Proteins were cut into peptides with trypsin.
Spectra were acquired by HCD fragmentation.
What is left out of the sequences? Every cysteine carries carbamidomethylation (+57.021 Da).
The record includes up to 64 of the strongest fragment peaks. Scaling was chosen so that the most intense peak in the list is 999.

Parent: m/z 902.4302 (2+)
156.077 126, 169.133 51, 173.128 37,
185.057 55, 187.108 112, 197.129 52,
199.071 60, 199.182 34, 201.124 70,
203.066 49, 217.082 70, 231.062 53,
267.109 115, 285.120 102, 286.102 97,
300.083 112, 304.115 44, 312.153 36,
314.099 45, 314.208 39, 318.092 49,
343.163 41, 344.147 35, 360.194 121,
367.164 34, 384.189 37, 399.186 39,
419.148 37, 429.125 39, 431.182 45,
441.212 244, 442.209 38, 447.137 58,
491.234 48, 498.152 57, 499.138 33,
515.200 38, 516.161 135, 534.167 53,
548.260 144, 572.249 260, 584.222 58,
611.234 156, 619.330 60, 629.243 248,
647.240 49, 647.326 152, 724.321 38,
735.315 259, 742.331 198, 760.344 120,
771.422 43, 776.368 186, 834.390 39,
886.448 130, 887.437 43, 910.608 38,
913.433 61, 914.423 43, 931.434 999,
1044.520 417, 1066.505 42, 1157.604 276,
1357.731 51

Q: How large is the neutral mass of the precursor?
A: By the relation M = (m/z − 1.00728) × 2, M is 1802.846 Da.

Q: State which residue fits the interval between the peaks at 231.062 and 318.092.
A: It works out to 87.030, which fits serine (S) (residue mass 87.032).

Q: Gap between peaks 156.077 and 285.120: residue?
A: It works out to 129.043, which fits glutamate (E) (residue mass 129.043).

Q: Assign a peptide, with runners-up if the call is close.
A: DDSESLLLPVYMGVEH
ID confidence: high, 99%

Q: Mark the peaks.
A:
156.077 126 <y1>, 169.133 51 <internal PV-CO>, 173.128 37 <internal SL-CO>,
185.057 55 <n/a>, 187.108 112 <n/a>, 197.129 52 <internal PV>,
199.071 60 <internal SE-H2O>, 199.182 34 <n/a>, 201.124 70 <internal SL>,
203.066 49 <a2>, 217.082 70 <internal SE>, 231.062 53 <b2>,
267.109 115 <y2-H2O>, 285.120 102 <y2>, 286.102 97 <internal SES-H2O>,
300.083 112 <b3-H2O>, 304.115 44 <internal SES>, 312.153 36 <n/a>,
314.099 45 <n/a>, 314.208 39 <internal SLL>, 318.092 49 <b3>,
343.163 41 <n/a>, 344.147 35 <n/a>, 360.194 121 <internal PVY>,
367.164 34 <n/a>, 384.189 37 <y3>, 399.186 39 <n/a>,
419.148 37 <n/a>, 429.125 39 <b4-H2O>, 431.182 45 <n/a>,
441.212 244 <y4>, 442.209 38 <n/a>, 447.137 58 <b4>,
491.234 48 <internal PVYM>, 498.152 57 <n/a>, 499.138 33 <n/a>,
515.200 38 <n/a>, 516.161 135 <b5-H2O>, 534.167 53 <b5>,
548.260 144 <n/a>, 572.249 260 <y5>, 584.222 58 <n/a>,
611.234 156 <n/a>, 619.330 60 <n/a>, 629.243 248 <b6-H2O>,
647.240 49 <n/a>, 647.326 152 <internal PVYMGV>, 724.321 38 <n/a>,
735.315 259 <y6>, 742.331 198 <b7-H2O>, 760.344 120 <b7>,
771.422 43 <n/a>, 776.368 186 <n/a>, 834.390 39 <y7>,
886.448 130 <n/a>, 887.437 43 <n/a>, 910.608 38 <n/a>,
913.433 61 <y8-H2O>, 914.423 43 <n/a>, 931.434 999 <y8>,
1044.520 417 <y9>, 1066.505 42 <n/a>, 1157.604 276 <y10>,
1357.731 51 <y12>